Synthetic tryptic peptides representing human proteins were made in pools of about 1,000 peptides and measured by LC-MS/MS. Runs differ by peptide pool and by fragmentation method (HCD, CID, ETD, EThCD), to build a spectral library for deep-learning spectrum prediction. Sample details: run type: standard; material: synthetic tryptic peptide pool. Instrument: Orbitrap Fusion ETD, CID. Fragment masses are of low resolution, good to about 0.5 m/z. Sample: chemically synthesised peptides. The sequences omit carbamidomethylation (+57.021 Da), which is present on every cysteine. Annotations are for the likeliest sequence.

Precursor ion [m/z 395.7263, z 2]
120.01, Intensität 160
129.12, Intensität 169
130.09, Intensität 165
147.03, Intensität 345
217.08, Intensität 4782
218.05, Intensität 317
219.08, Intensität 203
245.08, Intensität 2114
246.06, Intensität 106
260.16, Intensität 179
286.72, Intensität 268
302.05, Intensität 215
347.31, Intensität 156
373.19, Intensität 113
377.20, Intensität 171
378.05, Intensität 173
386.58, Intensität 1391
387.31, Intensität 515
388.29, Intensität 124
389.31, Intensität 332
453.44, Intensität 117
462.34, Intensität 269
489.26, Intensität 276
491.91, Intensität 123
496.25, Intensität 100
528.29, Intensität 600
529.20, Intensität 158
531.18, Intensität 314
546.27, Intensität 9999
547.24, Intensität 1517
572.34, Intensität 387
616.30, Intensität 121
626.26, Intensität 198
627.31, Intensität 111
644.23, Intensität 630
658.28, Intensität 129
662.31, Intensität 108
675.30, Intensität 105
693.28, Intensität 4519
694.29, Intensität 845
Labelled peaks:
ion	m/z
y1	147.03
y4	489.26
y5	546.27
y6	693.28
b2	245.08
b3	302.05
b5	531.18
b6	644.23
y5-H2O	528.29
a2	217.08
precursor-H2O^2	386.58
y5 iso1	547.24
y6 iso1	694.29
Call: PFGTQIK (prob. 99%)
Modified residues: none | Theoretical neutral mass: 789.4385 Da | Mass error: -0.6 ppm | Matched intensity: 84% | Backbone bonds with an ion: 5 of 6 | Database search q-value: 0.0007 | Observed mass: 789.438 Da | Stretches of unproven order: T4-Q5